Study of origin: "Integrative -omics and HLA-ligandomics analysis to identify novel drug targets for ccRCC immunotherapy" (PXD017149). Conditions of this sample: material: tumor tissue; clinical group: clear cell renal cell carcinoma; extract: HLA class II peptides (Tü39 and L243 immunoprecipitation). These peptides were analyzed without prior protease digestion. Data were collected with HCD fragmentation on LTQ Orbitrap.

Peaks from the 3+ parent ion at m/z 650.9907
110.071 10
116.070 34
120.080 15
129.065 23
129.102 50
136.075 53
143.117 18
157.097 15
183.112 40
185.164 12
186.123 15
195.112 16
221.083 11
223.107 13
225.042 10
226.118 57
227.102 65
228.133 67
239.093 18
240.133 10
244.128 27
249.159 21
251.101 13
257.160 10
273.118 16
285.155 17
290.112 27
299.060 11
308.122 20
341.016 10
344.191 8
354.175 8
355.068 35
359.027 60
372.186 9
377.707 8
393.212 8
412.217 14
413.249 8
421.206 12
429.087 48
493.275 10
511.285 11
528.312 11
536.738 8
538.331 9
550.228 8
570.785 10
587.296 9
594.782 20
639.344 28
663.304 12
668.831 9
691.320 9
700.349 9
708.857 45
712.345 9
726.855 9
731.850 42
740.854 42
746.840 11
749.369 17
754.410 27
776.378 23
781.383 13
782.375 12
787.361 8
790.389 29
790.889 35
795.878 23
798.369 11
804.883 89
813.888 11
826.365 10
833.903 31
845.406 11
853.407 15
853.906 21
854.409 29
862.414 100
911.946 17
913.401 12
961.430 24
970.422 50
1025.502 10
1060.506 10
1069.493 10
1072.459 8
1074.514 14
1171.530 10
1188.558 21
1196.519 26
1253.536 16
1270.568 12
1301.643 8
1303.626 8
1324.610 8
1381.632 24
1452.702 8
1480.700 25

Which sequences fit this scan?
GAVGSYIYDRDPEGKVQP, probability 0.99

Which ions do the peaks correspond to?
| m/z | ion |
|---|---|
| 116.070 | y(1) |
| 129.065 | b(2) |
| 129.102 | internal VG-CO |
| 136.075 | imm Y |
| 157.097 | internal VG |
| 186.123 | internal GK |
| 223.107 | internal SY-CO |
| 226.118 | y(2)-H2O |
| 227.102 | y(2)-NH3 |
| 228.133 | b(3) |
| 244.128 | y(2) |
| 251.101 | internal SY |
| 257.160 | a(4) |
| 285.155 | b(4) |
| 290.112 | internal GSY-H2O |
| 308.122 | internal GSY |
| 344.191 | a(5) |
| 354.175 | b(5)-H2O |
| 372.186 | b(5) |
| 377.707 | y(7)++ |
| 412.217 | internal PEGK |
| 413.249 | internal GKVQ |
| 421.206 | internal GSYI |
| 511.285 | y(5)-NH3 |
| 528.312 | y(5) |
| 570.785 | y(10)++ |
| 639.344 | y(6)-H2O |
| 700.349 | y(12)-NH3++ |
| 708.857 | y(12)++ |
| 754.410 | y(7) |
| 781.383 | y(13)-H2O++ |
| 790.389 | y(13)++ |
| 790.889 | y(13)++ M+1 |
| 795.878 | b(15)-H2O++ |
| 804.883 | b(15)++ |
| 833.903 | y(14)++ |
| 845.406 | b(16)-H2O++ |
| 853.407 | y(15)-H2O++ |
| 853.906 | y(15)-NH3++ |
| 854.409 | b(16)++ |
| 862.414 | y(15)++ |
| 911.946 | y(16)++ |
| 1303.626 | y(11) |

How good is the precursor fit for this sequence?
Theoretical m/z = 650.9900, thus error = +1.0 ppm.